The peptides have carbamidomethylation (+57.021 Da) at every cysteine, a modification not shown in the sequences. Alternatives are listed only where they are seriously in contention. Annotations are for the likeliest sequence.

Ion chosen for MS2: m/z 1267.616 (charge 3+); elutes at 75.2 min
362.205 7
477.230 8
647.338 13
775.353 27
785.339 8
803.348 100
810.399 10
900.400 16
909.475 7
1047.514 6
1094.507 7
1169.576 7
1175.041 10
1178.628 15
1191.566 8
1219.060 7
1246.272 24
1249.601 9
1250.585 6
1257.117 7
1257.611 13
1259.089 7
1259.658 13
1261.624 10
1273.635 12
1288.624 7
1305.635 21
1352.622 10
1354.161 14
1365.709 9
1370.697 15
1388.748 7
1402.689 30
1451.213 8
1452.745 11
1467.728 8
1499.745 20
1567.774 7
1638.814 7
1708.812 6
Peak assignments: 362.205 y3 | 477.230 y4 | 647.338 y6 | 810.399 y7 | 909.475 y8 | 1169.576 y10 | 1365.709 y12 | 1452.745 y13 | 1567.774 y14 | 1638.814 y15 | 1257.117 y23^2+ | 1305.635 y24^2+ | 1354.161 y25^2+ | 1402.689 y26^2+ | 1451.213 y27^2+ | 1499.745 y28^2+ | 803.348 b7 | 900.400 b8 | 1094.507 b10 | 1191.566 b11 | 1288.624 b12 | 1708.812 b16 | 1175.041 b22^2+ | 1388.748 y13-64 | 1273.635 y24-64^2+ | 1370.697 y26-64^2+ | 785.339 b7-18 | 775.353 a7 | 1246.272 parent-64^3+ | 1261.624 parent-18^3+ | 1257.611 y23^2+ isotope
Top hit: YGPQYGHPPPPPPPPEYGPHADSPVLM[Oxidation]VYGLDQSK, probability 99%
Molecular formula: C176H250N42O51S
Calculated mass: 3799.7981 Da
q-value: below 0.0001
Protein's organism: Homo sapiens
Neutral mass: 3799.826 Da
Stretches of unproven order: Y1-H7, P13-E16, Y17-H20, P24-V25, L26-M27, G30-L31, Q33-K35

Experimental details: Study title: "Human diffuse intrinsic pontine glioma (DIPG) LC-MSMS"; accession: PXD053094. The sample derives from Homo sapiens. Sample details: material: anti-Flag immunoprecipitate from whole-cell lysate; extract: Flag affinity pull-down, SDS-PAGE gel bands. Cleavage enzyme: trypsin. Acquisition details: instrument Q Exactive HF, fragmentation HCD.